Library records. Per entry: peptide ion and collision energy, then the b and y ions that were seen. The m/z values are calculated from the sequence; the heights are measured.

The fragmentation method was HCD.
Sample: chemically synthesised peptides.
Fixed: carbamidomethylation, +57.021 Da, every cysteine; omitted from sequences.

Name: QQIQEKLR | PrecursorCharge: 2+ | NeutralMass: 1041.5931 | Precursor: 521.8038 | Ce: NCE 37
# | mz | I(rel) | assignment
--- | --- | --- | ---
1 | 175.119 | 44 | y1
2 | 257.124 | 17 | b2
3 | 288.203 | 22 | y2
4 | 337.203 | 5 | y5++
5 | 370.208 | 6 | b3
6 | 393.745 | 11 | y6++
7 | 416.298 | 39 | y3
8 | 457.775 | 1 | y7++
9 | 545.341 | 58 | y4
10 | 673.399 | 100 | y5
11 | 786.483 | 98 | y6
12 | 868.489 | 1 | b7
13 | 914.542 | 8 | y7
END

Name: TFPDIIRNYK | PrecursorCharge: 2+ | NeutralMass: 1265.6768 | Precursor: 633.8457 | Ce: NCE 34
# | mz | I(rel) | assignment
--- | --- | --- | ---
1 | 147.113 | 20 | y1
2 | 249.123 | 13 | b2
3 | 310.176 | 3 | y2
4 | 403.748 | 6 | y6++
5 | 424.219 | 5 | y3
6 | 461.261 | 5 | y7++
7 | 509.788 | 100 | y8++
8 | 580.320 | 10 | y4
9 | 583.322 | 6 | y9++
10 | 693.404 | 15 | y5
11 | 806.488 | 34 | y6
12 | 921.515 | 30 | y7
13 | 1018.568 | 96 | y8
END

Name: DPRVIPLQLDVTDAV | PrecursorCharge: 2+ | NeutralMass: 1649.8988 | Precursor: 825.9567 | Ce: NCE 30
# | mz | I(rel) | assignment
--- | --- | --- | ---
1 | 118.086 | 6 | y1
2 | 189.123 | 23 | y2
3 | 304.150 | 6 | y3
4 | 369.188 | 4 | b3
5 | 396.242 | 5 | b7++
6 | 405.198 | 12 | y4
7 | 460.272 | 42 | b8++
8 | 468.257 | 6 | b4
9 | 504.266 | 2 | y5
10 | 516.814 | 32 | b9++
11 | 574.327 | 33 | b10++
12 | 581.341 | 100 | b5
13 | 623.861 | 16 | b11++
14 | 674.385 | 13 | b12++
15 | 731.899 | 3 | b13++
16 | 732.377 | 4 | y7
17 | 767.417 | 19 | b14++
18 | 768.443 | 3 | y14++
19 | 791.477 | 23 | b7
20 | 919.536 | 33 | b8
21 | 1032.620 | 54 | b9
22 | 1070.573 | 14 | y10
23 | 1147.647 | 41 | b10
24 | 1246.715 | 19 | b11
25 | 1347.763 | 14 | b12
26 | 1462.790 | 4 | b13
27 | 1533.827 | 3 | b14
END

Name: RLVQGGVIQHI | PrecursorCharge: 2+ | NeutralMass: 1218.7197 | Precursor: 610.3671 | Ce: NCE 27
# | mz | I(rel) | assignment
--- | --- | --- | ---
1 | 269.161 | 56 | y2
2 | 355.719 | 2 | b7++
3 | 369.261 | 2 | b3
4 | 397.219 | 10 | y3
5 | 412.261 | 6 | b8++
6 | 476.290 | 4 | b9++
7 | 497.319 | 3 | b4
8 | 510.303 | 4 | y4
9 | 544.820 | 74 | b10++
10 | 554.341 | 16 | b5
11 | 611.362 | 4 | b6
12 | 710.431 | 21 | b7
13 | 723.415 | 2 | y7
14 | 823.515 | 33 | b8
15 | 951.573 | 100 | b9
16 | 1088.632 | 2 | b10
END

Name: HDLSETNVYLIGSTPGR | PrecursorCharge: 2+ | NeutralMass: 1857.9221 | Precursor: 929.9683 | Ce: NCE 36
# | mz | I(rel) | assignment
--- | --- | --- | ---
1 | 175.119 | 9 | y1
2 | 253.093 | 100 | b2
3 | 329.193 | 21 | y3
4 | 366.177 | 18 | b3
5 | 430.241 | 5 | y4
6 | 453.209 | 8 | b4
7 | 517.273 | 4 | y5
8 | 574.294 | 31 | y6
9 | 582.252 | 6 | b5
10 | 683.299 | 4 | b6
11 | 687.378 | 18 | y7
12 | 797.342 | 8 | b7
13 | 800.462 | 16 | y8
14 | 896.411 | 8 | b8
15 | 963.526 | 28 | y9
16 | 1059.474 | 5 | b9
17 | 1062.594 | 11 | y10
18 | 1172.558 | 2 | b10
19 | 1176.637 | 14 | y11
20 | 1277.685 | 19 | y12
21 | 1285.642 | 1 | b11
22 | 1406.727 | 10 | y13
23 | 1493.759 | 21 | y14
24 | 1606.844 | 17 | y15
25 | 1721.870 | 12 | y16
END

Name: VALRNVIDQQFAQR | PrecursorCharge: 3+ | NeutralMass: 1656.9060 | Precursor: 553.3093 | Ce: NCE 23
# | mz | I(rel) | assignment
--- | --- | --- | ---
1 | 171.113 | 18 | b2
2 | 175.119 | 8 | y1
3 | 303.178 | 12 | y2
4 | 325.174 | 7 | y5++
5 | 327.208 | 42 | b6++
6 | 374.215 | 52 | y3
7 | 383.750 | 14 | b7++
8 | 389.204 | 12 | y6++
9 | 440.298 | 4 | b4
10 | 441.264 | 26 | b8++
11 | 446.717 | 15 | y7++
12 | 503.259 | 7 | y8++
13 | 505.293 | 37 | b9++
14 | 521.283 | 100 | y4
15 | 569.322 | 42 | b10++
16 | 642.857 | 5 | b11++
17 | 649.342 | 49 | y5
18 | 653.409 | 63 | b6
19 | 678.375 | 6 | b12++
20 | 687.865 | 4 | y11++
21 | 742.404 | 4 | b13++
22 | 744.408 | 37 | y12++
23 | 766.493 | 45 | b7
24 | 777.400 | 23 | y6
25 | 779.926 | 18 | y13++
26 | 881.520 | 21 | b8
27 | 892.427 | 60 | y7
28 | 1005.511 | 6 | y8
29 | 1009.579 | 10 | b9
30 | 1137.637 | 4 | b10
END